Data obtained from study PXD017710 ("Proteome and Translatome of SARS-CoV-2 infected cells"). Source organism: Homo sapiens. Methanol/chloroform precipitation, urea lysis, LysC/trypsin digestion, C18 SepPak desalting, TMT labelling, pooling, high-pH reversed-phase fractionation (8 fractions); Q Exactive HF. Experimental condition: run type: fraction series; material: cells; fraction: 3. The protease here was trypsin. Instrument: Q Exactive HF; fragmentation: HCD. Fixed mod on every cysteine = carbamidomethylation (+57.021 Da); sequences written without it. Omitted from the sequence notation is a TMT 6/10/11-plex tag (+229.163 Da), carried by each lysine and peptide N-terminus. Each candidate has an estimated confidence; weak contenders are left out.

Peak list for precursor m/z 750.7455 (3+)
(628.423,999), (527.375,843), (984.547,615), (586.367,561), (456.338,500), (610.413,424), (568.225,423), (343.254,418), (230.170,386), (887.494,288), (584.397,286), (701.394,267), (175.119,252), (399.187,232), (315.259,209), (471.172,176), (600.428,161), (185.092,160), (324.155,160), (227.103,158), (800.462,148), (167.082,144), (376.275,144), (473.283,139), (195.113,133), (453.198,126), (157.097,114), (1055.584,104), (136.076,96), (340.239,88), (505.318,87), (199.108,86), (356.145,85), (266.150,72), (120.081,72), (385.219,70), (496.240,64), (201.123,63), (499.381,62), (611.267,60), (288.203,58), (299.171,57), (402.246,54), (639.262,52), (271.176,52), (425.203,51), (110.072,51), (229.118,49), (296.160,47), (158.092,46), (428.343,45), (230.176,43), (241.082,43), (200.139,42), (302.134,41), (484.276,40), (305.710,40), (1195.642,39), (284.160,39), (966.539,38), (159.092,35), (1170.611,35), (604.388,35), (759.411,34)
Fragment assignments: 157.097 internal PS-28, 158.092 y1-17, 167.082 internal PS-18, 175.119 y1, 185.092 internal PS, 195.113 internal PP, 199.108 internal TP, 201.123 internal DI-28, 227.103 internal PQ[Deamidated], 229.118 internal DI, 230.170 cleaved tag, 266.150 internal PSV-18, 271.176 y2-17, 284.160 internal PSV, 288.203 y2, 296.160 internal TPP, 299.171 internal IAN, 302.134 internal SVD, 315.259 a1, 324.155 internal PPQ[Deamidated], 343.254 b1, 356.145 internal PQ[Deamidated]E, 385.219 y3-17, 399.187 internal PSVD, 402.246 y3, 425.203 internal TPPQ[Deamidated], 428.343 a2, 453.198 internal PPQ[Deamidated]E, 456.338 b2, 471.172 internal PQ[Deamidated]ED, 473.283 y4, 499.381 a3, 527.375 b3, 568.225 internal PPQ[Deamidated]ED, 586.367 y5, 600.428 a4, 610.413 b4-18, 628.423 b4, 639.262 internal PPQ[Deamidated]EDA, 701.394 y6, 800.462 y7, 887.494 y8, 966.539 y9-18, 984.547 y9, 1055.584 y10, 1170.611 y11, 1195.642 b9
Best match: ILATPPQ[Deamidated]EDAPSVDIANIR [fairly high]
Formula: C96[13C]4H165N24[15N]O33; Monoisotopic mass: 2249.2106 Da; Precursor mass error: +1.8 ppm; Explained intensity: 88%; Source protein: Transketolase (TKT, P29401); Species: Homo sapiens; Neutral mass: 2249.215 Da